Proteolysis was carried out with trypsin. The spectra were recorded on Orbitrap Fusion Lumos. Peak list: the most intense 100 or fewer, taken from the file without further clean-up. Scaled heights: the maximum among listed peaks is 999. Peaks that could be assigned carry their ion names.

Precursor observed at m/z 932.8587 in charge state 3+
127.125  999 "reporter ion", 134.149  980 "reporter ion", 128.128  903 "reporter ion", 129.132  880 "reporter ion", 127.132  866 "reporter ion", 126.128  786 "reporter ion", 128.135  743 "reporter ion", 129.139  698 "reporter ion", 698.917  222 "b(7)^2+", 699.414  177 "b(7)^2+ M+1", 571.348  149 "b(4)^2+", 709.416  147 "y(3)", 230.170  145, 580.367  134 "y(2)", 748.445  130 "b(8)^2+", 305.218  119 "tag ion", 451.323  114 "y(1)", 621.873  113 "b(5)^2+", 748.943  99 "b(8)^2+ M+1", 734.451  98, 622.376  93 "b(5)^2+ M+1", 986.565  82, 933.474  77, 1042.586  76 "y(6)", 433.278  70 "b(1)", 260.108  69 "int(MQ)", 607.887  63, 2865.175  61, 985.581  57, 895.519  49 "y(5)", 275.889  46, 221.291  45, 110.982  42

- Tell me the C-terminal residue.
  Lysine [K].

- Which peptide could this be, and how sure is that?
  [TMTpro]-QK[TMTpro]FETPGVMQFSVEEK[TMTpro]
How sure: 99%